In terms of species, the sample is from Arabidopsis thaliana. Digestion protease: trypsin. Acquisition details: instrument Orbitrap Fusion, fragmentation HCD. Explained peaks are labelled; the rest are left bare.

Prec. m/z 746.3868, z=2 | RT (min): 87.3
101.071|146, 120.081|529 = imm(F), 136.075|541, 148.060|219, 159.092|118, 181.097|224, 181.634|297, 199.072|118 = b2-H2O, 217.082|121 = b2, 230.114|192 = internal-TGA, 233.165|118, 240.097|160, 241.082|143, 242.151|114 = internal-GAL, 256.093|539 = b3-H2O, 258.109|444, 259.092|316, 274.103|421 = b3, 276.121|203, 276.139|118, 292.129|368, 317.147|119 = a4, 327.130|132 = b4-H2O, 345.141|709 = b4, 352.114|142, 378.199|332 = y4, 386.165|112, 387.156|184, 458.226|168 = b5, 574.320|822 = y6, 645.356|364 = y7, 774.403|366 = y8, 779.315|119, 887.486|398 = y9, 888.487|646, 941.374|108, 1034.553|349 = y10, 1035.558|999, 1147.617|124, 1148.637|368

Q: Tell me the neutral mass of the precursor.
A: 1490.759 Da, where the mass equals 2 times (m/z − 1.00728).

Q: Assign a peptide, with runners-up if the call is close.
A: DTGALFLEAPVSGSK
Assignment confidence: almost certain

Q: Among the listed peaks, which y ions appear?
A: y4, y6, y7, y8, y9 and y10.

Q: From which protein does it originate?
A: Glyoxylate/succinic semialdehyde reductase 2, chloroplastic (GLYR2, F4I907), residues 176 to 190 (shared; other genes: 2).

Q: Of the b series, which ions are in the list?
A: b2, b3, b4 and b5.

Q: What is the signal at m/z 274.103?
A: At m/z 274.103 the ion is b3, which denotes the first 3 residues (DTG), charge 1+.